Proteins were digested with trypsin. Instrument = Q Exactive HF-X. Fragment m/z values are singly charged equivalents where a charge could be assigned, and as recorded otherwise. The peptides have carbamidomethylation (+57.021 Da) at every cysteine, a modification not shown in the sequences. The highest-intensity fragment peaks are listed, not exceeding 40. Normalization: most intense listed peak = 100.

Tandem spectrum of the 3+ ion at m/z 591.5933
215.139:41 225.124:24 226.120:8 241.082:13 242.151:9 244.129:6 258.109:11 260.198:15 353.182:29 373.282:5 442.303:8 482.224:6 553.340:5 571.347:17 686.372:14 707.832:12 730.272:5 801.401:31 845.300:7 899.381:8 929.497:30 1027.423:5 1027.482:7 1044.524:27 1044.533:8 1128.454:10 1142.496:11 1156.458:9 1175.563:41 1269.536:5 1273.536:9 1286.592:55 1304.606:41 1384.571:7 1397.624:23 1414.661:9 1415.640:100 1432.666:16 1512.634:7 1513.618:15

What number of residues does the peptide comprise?
14 residues in total.

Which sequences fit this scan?
ELQEMDKDDES(+79.97)LIK
Estimated confidence: near certain

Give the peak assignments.
260.198 = y(2); 373.282 = y(3); 899.381 = y(7); 1027.482 = y(8); 1142.496 = y(9); 1273.536 = y(10); 442.303 = y(4)-H3PO4; 571.347 = y(5)-H3PO4; 686.372 = y(6)-H3PO4; 801.401 = y(7)-H3PO4; 929.497 = y(8)-H3PO4; 1044.524 = y(9)-H3PO4; 1175.563 = y(10)-H3PO4; 1304.606 = y(11)-H3PO4; 1384.571 = y(11)-H2O; 1432.666 = y(12)-H3PO4; 1512.634 = y(12)-H2O; 1513.618 = y(12)-NH3; 225.124 = b(2)-H2O; 353.182 = b(3)-H2O; 482.224 = b(4)-H2O; 215.139 = a(2); 242.151 = int(LQ); 244.129 = int(DK); 258.109 = int(QE)

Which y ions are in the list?
y2, y3, y7, y8, y9 and y10.

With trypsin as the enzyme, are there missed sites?
The chain stayed uncut after K7, which makes 1.